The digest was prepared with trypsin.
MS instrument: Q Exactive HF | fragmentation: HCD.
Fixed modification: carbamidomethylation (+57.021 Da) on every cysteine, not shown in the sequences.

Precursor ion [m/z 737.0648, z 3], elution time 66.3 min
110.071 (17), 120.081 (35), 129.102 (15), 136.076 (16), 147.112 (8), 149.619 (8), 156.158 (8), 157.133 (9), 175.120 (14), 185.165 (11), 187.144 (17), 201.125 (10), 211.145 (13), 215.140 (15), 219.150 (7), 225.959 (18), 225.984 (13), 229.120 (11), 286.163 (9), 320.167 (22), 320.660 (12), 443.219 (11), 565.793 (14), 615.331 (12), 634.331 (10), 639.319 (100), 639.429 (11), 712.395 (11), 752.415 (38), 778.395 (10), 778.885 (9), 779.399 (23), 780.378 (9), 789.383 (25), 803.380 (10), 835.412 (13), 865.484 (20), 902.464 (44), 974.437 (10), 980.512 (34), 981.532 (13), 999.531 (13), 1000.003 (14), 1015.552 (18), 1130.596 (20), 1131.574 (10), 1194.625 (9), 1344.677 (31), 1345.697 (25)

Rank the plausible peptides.
DFRPVSSIIDVDILPETHR
How sure: probable

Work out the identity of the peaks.
y5 at 639.319; b8 at 902.464; y6 at 752.415; immonium F at 120.081; y8 at 980.512; b12 at 1344.677; b7 at 789.383; y5^2 at 320.167; y7 at 865.484; b10 at 1130.596; b9 at 1015.552; immonium H at 110.071; b10^2 at 565.793; y1 at 175.120; internal LP at 211.145; b5 at 615.331; b8-NH3^2 at 443.219; internal ID at 229.120; y10 at 1194.625

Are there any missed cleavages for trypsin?
No site was missed.

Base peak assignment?
The ion at m/z 639.319 is y5, corresponding to the last 5 residues (PETHR), charge 1+.

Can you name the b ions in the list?
b5, b7, b8, b9, b10 and b12.

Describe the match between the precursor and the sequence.
We calculate m/z 737.0586, so the error is +8.5 ppm.